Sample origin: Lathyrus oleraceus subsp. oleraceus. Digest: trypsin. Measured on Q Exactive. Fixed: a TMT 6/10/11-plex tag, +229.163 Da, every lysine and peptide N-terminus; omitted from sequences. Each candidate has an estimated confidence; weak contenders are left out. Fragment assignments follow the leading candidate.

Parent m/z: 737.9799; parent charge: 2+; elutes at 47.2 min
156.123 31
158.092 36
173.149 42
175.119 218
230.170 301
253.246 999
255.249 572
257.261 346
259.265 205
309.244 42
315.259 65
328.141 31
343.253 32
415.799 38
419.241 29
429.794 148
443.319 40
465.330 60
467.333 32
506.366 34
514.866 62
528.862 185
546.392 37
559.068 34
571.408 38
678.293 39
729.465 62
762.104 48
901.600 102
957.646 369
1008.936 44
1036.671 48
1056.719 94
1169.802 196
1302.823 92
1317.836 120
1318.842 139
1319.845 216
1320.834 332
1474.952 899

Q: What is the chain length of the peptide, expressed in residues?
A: Residues: 9.

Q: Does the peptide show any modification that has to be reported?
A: No modification to report.

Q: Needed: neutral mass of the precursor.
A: 1473.945 Da; that is (m/z − 1.00728) times 2.

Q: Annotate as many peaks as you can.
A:
* 175.119 = y1+ +R
* 419.241 = y3+ +LM
* 343.253 = b1+ +I
* 429.794 = b4++ +KGT
* 957.646 = b5+ +V
* 1056.719 = b6+ +V
* 528.862 = b6++
* 1169.802 = b7+ +L
* 158.092 = y1-NH3+
* 315.259 = a1+
* 729.465 = precursor-NH3++
* 1474.952 = precursor+
* 230.170 = tag ion

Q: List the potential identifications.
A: IKGTVVLMR
Estimated probability: 98%

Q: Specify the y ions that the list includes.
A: y1 and y3.

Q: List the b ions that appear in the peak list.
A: b1, b4, b5, b6 and b7.